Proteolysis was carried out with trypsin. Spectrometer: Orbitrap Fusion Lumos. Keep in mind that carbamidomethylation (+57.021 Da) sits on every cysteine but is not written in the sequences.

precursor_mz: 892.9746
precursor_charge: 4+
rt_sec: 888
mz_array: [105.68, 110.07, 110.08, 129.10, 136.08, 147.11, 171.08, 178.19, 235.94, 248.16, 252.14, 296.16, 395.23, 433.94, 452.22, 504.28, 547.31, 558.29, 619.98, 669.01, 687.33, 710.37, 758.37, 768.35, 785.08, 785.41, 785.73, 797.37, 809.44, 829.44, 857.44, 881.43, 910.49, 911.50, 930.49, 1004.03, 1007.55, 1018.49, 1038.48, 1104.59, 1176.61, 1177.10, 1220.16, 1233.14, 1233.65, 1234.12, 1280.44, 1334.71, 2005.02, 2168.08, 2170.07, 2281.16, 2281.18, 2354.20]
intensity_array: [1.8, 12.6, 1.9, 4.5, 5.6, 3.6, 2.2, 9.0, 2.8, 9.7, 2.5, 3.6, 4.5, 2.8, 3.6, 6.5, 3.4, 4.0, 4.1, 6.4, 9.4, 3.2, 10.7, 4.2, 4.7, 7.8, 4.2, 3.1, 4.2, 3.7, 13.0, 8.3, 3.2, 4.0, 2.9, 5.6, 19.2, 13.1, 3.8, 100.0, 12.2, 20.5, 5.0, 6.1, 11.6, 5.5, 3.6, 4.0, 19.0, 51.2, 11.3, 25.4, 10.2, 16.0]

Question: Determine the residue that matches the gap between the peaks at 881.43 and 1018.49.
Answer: The gap comes to 137.06. The residue that fits is histidine (H), residue mass 137.06.

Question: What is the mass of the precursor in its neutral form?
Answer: A neutral mass of 3567.869 Da follows from (m/z − 1.00728) × 4.

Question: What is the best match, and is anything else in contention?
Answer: LNSHMNALHLGSQANRLFYLALPPTVYEAVTK, 0.99

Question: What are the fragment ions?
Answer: 147.11 y1; 248.16 y2; 547.31 y5; 710.37 y6; 809.44 y7; 910.49 y8; 1007.55 y9; 504.28 y9²⁺; 1104.59 y10; 452.22 b4; 768.35 b7; 881.43 b8; 1018.49 b9; 619.98 b17³⁺; 2005.02 b18; 669.01 b18³⁺; 2168.08 b19; 2281.16 b20; 1176.61 b21²⁺; 1233.14 b22²⁺; 129.10 y1-H2O; 296.16 PPT internal; 395.23 PPTV internal; 558.29 PPTVY internal; 687.33 PPTVYE internal; 110.07 imm. H; 136.08 imm. Y; 1177.10 b21²⁺ isotope; 1233.65 b22²⁺ isotope